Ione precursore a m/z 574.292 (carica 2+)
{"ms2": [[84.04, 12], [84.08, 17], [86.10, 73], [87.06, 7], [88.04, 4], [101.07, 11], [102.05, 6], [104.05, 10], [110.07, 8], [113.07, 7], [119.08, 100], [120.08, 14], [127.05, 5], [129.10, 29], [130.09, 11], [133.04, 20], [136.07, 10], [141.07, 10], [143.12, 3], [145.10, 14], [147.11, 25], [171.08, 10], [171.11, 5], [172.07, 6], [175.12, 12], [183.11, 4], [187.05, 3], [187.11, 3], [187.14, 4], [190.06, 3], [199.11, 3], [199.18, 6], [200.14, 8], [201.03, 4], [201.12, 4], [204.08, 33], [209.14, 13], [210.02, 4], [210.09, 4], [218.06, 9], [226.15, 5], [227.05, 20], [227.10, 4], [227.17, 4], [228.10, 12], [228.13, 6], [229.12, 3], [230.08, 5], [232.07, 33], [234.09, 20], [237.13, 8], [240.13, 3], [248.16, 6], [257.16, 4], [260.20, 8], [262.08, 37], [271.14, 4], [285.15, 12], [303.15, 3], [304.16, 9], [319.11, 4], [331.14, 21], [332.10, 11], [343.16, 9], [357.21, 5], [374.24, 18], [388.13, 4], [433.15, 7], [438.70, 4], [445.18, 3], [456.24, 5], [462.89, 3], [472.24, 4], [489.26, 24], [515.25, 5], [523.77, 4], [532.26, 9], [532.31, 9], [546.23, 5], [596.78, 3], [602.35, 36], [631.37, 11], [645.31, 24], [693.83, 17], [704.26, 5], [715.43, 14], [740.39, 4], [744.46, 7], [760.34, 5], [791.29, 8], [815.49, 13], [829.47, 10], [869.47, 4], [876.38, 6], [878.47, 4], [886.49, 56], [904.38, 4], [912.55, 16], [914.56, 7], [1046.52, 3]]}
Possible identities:
- TC[+57.0215]GNILDNLK, probability 0.99
Molecular formula: C47H82N14O17S
Share of listed intensity explained: 43%
Bond coverage: 9 of 9
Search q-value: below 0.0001
From protein: Spermine synthase (SMS, A0A671TST9)
Species: Sparus aurata
Peak identities:
ion	m/z
y1	147.11
y2	260.20
y3	374.24
y4	489.26
y5	602.35
y6	715.43
y7	829.47
y8	886.49
y9	1046.52
y9^2+	523.77
b2	262.08
b3	319.11
b4	433.15
b5	546.23
y1-H2O	129.10
y1-NH3	130.09
y3-NH3	357.21
y4-NH3	472.24
y8-NH3	869.47
y9-NH3^2+	515.25
a2	234.09
internal-GNI	285.15
internal-C[+57.0215]GN	332.10
internal-LDN	343.16
internal-C[+57.0215]GNI	445.18
internal-NILD	456.24
immonium K-NH3	84.08
immonium L/I	86.10
immonium N	87.06
immonium D	88.04
immonium C(cam)	133.04

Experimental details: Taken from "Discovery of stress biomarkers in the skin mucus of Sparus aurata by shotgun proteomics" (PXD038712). Source organism: Sparus aurata. The digestion used trypsin. The instrument in this experiment was Q Exactive.